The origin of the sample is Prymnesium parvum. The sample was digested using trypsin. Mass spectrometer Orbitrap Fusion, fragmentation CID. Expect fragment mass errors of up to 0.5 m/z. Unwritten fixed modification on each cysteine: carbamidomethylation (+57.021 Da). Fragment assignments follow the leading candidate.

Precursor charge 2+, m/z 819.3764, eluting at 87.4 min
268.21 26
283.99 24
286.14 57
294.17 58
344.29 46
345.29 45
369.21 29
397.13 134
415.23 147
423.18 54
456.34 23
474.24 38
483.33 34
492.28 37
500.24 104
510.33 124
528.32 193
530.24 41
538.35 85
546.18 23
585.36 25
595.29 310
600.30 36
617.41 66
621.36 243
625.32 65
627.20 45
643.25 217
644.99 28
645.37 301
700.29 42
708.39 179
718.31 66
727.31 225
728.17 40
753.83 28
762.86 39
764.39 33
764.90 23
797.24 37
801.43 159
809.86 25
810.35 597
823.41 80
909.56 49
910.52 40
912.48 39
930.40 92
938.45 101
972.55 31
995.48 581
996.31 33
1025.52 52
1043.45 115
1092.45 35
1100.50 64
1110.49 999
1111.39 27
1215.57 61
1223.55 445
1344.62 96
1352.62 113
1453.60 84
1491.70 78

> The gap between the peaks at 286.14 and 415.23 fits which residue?
Observed difference: 129.09. Matching residue: glutamate (E). Residue mass: 129.04.

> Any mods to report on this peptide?
Negative.

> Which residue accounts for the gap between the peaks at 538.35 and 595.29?
Spacing 56.94 -> glycine (G), residue mass 57.02.

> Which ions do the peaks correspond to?
1110.49	y10
810.35	precursor-H2O 2+
995.48	y9
1223.55	y11
595.29	y5
727.31	y13 2+
643.25	b6
528.32	b5
708.39	y6
415.23	b4
397.13	b4-H2O
510.33	b5-H2O
1043.45	b10
1352.62	y12
500.24	a5
938.45	y8
1344.62	b13
930.40	b9
538.35	y4
1453.60	y13
823.41	y7
1491.70	b14
625.32	b6-H2O
1100.50	b11
1215.57	b12
294.17	y2
286.14	b3
423.18	y3
1025.52	b10-H2O
700.29	b7
762.86	y14 2+
912.48	b9-H2O
1092.45	y10-H2O
996.31	y9 M+1
1111.39	y10 M+1
268.21	b3-H2O

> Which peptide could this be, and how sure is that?
LATEIDGDDLGDEFK
Match probability: 0.99
Other candidates: none close